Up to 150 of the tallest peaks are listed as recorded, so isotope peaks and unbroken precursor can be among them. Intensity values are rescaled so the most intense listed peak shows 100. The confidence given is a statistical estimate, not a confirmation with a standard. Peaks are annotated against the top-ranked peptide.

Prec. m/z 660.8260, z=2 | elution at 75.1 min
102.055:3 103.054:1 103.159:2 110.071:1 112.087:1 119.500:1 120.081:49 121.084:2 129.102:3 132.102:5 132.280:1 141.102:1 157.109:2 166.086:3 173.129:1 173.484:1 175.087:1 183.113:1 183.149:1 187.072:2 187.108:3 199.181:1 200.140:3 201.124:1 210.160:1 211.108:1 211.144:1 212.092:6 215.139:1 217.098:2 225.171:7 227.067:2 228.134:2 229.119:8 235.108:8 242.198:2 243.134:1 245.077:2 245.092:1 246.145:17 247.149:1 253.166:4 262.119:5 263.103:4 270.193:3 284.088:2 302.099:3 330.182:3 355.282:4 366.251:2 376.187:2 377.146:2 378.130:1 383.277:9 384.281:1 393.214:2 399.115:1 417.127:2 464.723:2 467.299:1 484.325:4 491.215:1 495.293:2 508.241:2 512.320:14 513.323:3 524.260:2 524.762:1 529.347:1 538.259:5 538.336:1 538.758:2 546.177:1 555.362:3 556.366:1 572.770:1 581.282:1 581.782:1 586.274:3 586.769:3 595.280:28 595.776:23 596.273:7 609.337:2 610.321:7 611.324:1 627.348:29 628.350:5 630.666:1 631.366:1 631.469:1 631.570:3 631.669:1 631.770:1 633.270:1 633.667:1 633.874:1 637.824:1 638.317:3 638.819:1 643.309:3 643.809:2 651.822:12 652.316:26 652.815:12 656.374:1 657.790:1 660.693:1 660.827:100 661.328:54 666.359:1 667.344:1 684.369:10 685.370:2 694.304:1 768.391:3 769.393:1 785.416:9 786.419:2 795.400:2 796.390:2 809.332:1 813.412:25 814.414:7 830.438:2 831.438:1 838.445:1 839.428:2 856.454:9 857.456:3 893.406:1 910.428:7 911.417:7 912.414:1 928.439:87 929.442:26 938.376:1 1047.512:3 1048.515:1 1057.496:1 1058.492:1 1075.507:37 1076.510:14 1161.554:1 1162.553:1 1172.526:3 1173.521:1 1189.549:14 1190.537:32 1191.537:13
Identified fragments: y1+ +L at 132.102 | y2+ +N at 246.145 | y3+ +F at 393.214 | y4+ +D at 508.241 | y6+ +GE at 694.304 | y7+ +D at 809.332 | y8+ +E at 938.376 | b2+ +RL at 270.193 | b3+ +L at 383.277 | b4+ +E at 512.320 | b5+ +D at 627.348 | b6+ +G at 684.369 | b7+ +E at 813.412 | b8+ +D at 928.439 | b8++ at 464.723 | b9+ +F at 1075.507 | b9++ at 538.259 | b10+ +N at 1189.549 | b10++ at 595.280 | y2-H2O+ at 228.134 | y2-NH3+ at 229.119 | y3-NH3+ at 376.187 | y4-NH3+ at 491.215 | b2-NH3+ at 253.166 | b3-NH3+ at 366.251 | b4-NH3+ at 495.293 | b5-H2O+ at 609.337 | b5-NH3+ at 610.321 | b6-H2O+ at 666.359 | b6-NH3+ at 667.344 | b7-H2O+ at 795.400 | b7-NH3+ at 796.390 | b8-H2O+ at 910.428 | b8-NH3+ at 911.417 | b9-H2O+ at 1057.496 | b10-NH3+ at 1172.526 | b10-H2O++ at 586.274 | b10-NH3++ at 586.769 | a2+ at 242.198 | a3+ at 355.282 | a4+ at 484.325 | a6+ at 656.374 | a7+ at 785.416 | a9+ at 1047.512 | a10+ at 1161.554 | parent-H2O++ at 651.822 | parent-NH3++ at 652.316 | parent++ at 660.827 | internal GE at 187.072 | internal LE-CO at 215.139 | internal ED-H2O at 227.067 | internal DF-CO at 235.108 | internal LE at 243.134 | internal ED at 245.077 | internal FN at 262.119 | internal DF at 263.103 | internal EDG-H2O at 284.088 | internal EDG at 302.099 | internal DFN at 377.146 | internal DGED at 417.127 | E immonium at 102.055 | R-NH3 immonium at 112.087 | F immonium at 120.081 | F immonium M+1 at 121.084 | y2+ M+1 at 247.149 | b3+ M+1 at 384.281 | b4+ M+1 at 513.323 | b9++ M+1 at 538.758 | b10++ M+1 at 595.776 | b10++ M+2 at 596.273 | b5-NH3+ M+1 at 611.324 | b5+ M+1 at 628.350 | parent-NH3++ M+1 at 652.815 | parent++ M+1 at 661.328 | b6+ M+1 at 685.370 | a7+ M+1 at 786.419 | b7+ M+1 at 814.414 | b8-NH3+ M+1 at 912.414 | b8+ M+1 at 929.442 | a9+ M+1 at 1048.515 | b9-H2O+ M+1 at 1058.492 | b9+ M+1 at 1076.510 | a10+ M+1 at 1162.553 | b10-NH3+ M+1 at 1173.521
Leading candidate: RLLEDGEDFNL
Match confidence: high, 99%
Other possibilities: none in contention
Mods: none; Molecular formula: C57H89N15O21; Theoretical neutral mass: 1319.6357 Da; Share of listed intensity explained: 83%; Bond coverage: 9 of 10; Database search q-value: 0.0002; Organism: Homo sapiens; Precursor neutral mass: 1319.637 Da; Order not shown by the fragments: R1-L2

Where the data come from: Sampled organism(s): Homo sapiens. Conditions of this sample: run type: fraction series; strain: SK-N-MC expressing HLA-A*02:01; material: cells; health: Ewing sarcoma; treatment: interferon gamma; dose: 100 IU/mL; time: 24 h; extract: HLA class I peptides (bb7.2 immunoprecipitation); fraction: 3. Digestion: none; peptides measured without protease treatment. Fragmentation by HCD; spectra measured on Orbitrap Fusion.